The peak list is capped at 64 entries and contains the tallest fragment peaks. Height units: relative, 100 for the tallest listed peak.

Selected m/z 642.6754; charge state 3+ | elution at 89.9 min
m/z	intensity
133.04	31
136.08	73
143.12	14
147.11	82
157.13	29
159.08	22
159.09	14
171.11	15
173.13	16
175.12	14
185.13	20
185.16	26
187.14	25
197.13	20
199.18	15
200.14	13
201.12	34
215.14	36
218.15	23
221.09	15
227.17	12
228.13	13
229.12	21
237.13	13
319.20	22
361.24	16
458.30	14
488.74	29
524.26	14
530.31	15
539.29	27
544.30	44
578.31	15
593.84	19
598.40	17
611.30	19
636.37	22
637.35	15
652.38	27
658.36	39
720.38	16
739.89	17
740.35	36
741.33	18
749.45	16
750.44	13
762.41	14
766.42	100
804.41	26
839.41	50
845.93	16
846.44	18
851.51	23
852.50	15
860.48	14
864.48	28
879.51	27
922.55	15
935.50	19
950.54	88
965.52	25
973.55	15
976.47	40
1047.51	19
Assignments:
136.08	imm. Y
143.12	int(GI-CO)
147.11	y(1)
157.13	int(IA-CO)
171.11	int(GI)
185.13	int(IA)
187.14	int(IT-CO)
197.13	int(IT-H2O)
200.14	y(2)-H2O
201.12	y(2)-NH3
215.14	int(IT)
218.15	y(2)
228.13	int(IN)
229.12	int(VE)
237.13	int(HV)
319.20	y(3)
488.74	y(8)++
524.26	y(9)++
539.29	b(5)
544.30	b(10)++
593.84	b(11)++
611.30	y(5)
652.38	b(6)
658.36	b(12)++
739.89	b(13)++
740.35	y(6)
766.42	b(7)
804.41	b(14)++
839.41	y(7)
845.93	b(15)-H2O++
879.51	b(8)
922.55	a(9)
950.54	b(9)
976.47	y(8)
1047.51	y(9)
Proposed peptide: [-17.0265]-QRGITINIAHVEYETAK
ID confidence: 99%
Molecular formula: C85H136N24O27; Theoretical neutral mass: 1925.0007 Da; Error: +1.9 ppm; Matched intensity: 68%; Precursor neutral mass: 1925.004 Da; Order not shown by the fragments: Q1-T5

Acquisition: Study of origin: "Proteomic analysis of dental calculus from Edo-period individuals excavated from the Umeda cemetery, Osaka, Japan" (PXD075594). Palaeoproteomic analysis of dental calculus from premodern commoners buried in an urban cemetery, used to identify dietary proteins and assess the accessibility of food items. Calculus from each individual was extracted separately, and EDTA and pellet fractions were analysed by LC-MS/MS alongside bone collagen stable isotope analysis. Sample details: organism: Homo sapiens; material: dental calculus (archaeological). The enzyme used for digestion was trypsin. Fragment spectra were generated by HCD and measured on Q Exactive Plus.